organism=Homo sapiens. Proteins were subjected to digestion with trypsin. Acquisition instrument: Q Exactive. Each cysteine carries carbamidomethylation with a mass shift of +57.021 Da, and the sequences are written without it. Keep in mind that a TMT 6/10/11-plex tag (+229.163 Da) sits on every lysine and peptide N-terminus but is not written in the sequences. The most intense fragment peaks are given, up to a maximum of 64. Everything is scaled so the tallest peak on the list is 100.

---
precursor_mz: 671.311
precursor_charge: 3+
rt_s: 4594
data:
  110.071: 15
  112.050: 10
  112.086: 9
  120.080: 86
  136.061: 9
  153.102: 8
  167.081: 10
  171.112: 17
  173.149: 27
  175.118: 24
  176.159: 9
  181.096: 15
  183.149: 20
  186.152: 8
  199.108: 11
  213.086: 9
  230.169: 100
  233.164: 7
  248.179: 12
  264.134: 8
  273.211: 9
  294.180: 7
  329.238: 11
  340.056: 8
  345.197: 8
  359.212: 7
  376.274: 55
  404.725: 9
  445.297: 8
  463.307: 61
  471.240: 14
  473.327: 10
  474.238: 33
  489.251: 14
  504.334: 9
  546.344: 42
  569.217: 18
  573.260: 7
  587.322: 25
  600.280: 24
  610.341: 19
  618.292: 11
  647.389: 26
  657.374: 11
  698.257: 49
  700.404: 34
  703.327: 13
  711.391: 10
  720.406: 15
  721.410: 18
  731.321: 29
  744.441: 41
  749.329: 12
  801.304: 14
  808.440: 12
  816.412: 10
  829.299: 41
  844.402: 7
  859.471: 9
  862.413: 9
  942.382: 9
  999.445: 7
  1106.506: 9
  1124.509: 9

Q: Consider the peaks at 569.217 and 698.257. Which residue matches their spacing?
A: The observed gap, 129.040, agrees with the residue mass of glutamate (E), 129.043.

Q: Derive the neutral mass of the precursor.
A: The expression (m/z − 1.00728) × 3 evaluates to 2010.911 Da.

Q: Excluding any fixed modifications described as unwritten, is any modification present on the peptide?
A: Yes (phosphorylation on S1 and oxidation on M11).

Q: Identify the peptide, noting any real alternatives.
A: S(ph)GDEMIFDPTM(ox)SK
Probability correct: 99%

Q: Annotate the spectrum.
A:
mz,ion
376.27,y1
463.31,y2
610.34,y3
711.39,y4
808.44,y5
404.73,y5(2+)
569.22,b3
698.26,b4
829.30,b5
942.38,b6
445.30,y2-H2O
546.34,y3-CH4SO
647.39,y4-CH4SO
744.44,y5-CH4SO
859.47,y6-CH4SO
471.24,b3-H3PO4
600.28,b4-H3PO4
731.32,b5-H3PO4
844.40,b6-H3PO4
1106.51,b8-H3PO4
801.30,a5
120.08,immonium F
230.17,cleaved tag